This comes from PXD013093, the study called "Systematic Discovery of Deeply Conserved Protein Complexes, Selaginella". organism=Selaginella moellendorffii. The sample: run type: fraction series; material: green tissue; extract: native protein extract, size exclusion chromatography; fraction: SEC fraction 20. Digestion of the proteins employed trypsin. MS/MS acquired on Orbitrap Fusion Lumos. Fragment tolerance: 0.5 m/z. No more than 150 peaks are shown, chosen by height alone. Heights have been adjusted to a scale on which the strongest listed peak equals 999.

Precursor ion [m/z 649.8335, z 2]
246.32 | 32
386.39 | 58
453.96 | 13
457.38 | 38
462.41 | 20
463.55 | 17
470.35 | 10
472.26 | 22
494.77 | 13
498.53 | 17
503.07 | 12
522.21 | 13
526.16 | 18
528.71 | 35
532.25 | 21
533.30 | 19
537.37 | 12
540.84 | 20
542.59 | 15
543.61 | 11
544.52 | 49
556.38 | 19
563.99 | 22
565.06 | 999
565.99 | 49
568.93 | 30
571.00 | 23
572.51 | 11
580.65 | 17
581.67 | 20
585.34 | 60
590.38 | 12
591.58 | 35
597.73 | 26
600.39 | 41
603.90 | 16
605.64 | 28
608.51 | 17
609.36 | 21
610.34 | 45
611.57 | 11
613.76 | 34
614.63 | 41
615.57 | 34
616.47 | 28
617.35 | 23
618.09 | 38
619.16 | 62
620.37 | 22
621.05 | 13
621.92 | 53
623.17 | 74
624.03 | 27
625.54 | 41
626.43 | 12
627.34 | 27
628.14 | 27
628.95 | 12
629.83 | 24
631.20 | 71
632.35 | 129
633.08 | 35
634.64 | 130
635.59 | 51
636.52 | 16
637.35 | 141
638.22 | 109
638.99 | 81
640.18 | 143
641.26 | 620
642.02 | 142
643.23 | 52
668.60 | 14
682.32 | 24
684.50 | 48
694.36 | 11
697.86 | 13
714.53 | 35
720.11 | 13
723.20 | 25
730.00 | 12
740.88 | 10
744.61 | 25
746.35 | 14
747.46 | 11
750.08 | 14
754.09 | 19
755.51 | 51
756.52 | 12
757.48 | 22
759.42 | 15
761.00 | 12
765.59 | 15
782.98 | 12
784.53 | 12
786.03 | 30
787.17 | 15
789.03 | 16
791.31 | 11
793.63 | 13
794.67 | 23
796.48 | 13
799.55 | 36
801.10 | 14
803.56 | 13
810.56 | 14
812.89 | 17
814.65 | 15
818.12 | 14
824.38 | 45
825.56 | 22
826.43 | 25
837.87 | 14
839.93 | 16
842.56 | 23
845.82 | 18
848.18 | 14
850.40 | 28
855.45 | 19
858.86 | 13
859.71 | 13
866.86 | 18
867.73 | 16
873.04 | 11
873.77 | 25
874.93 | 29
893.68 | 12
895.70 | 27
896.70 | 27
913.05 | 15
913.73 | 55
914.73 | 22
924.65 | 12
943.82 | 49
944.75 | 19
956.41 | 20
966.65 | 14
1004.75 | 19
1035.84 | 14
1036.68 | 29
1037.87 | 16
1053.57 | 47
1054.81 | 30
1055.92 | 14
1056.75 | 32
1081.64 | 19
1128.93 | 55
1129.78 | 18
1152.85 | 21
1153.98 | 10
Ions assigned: 565.06 [y12 2+]; 641.26 [p-H2O 2+]; 386.39 [y4]; 913.73 [b10]; 755.51 [b8]; 544.52 [y6]; 684.50 [b7]; 457.38 [y5]; 744.61 [y8]; 842.56 [b9]; 914.73 [b10 M+1]; 1152.85 [b13]; 756.52 [b8 M+1]; 1153.98 [b13 M+1]
Best candidate: VAPSAEEASAPAAK
Estimated confidence: confident, 99%
Alternatives: none close
Elemental formula: C55H91N15O21; Monoisotopic mass: 1297.6514 Da; Mass error: +0.8 ppm; Matched intensity: 34%; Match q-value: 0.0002; Observed mass: 1297.652 Da; Residues the ladder does not order: V1-A2, P3-E6, P11-A13